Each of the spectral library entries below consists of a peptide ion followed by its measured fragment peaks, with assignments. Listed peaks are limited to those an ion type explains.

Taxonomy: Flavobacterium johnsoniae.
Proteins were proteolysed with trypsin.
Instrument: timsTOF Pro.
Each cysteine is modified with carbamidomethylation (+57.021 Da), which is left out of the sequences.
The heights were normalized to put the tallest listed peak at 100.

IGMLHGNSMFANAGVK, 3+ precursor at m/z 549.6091
296.156	5	b(6)-18^2
303.201	5	y(3)
488.280	15	y(5)
552.297	4	b(5)
559.320	61	y(6)
609.319	11	b(6)
616.798	13	y(12)^2
673.343	5	y(13)^2
706.389	73	y(7)
792.391	12	b(8)-18
810.390	55	b(8)
837.427	7	y(8)
923.414	9	b(9)-18
941.443	12	b(9)
1038.505	5	y(10)
1095.525	18	y(11)
1515.720	36	y(15)-18
1533.727	100	y(15)
ID confidence: very strong